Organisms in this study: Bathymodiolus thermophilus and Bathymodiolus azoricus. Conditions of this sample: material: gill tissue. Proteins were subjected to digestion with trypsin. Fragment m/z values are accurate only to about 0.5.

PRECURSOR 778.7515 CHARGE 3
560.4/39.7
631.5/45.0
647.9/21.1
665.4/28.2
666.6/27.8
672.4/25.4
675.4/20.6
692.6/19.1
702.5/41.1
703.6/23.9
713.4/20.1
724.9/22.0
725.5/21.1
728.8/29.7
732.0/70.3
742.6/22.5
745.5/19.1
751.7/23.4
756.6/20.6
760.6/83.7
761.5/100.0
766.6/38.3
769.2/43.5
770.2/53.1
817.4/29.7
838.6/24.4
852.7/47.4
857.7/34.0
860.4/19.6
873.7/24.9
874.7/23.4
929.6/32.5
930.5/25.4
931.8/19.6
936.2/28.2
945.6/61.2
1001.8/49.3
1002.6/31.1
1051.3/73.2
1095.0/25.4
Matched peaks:
560.4,y_5
631.5,y_6
702.5,y_7
713.4,b_7-H2O
732.0,b_14++
817.4,b_16++
852.7,b_17++
929.6,y_10
936.2,b_19-H2O++
1001.8,b_20++
1051.3,b_21++
1095.0,b_22++
ID: TLADAMKDADIFLGVAAANLVSK
Probability: 90%
Other possibilities: -
Modifications: none; Calculated mass: 2333.2301 Da; Cleavages seen: 8 of 22; Measured neutral mass: 2333.233 Da; Residues the ladder does not order: T1-L13, V15-A16, N19-L20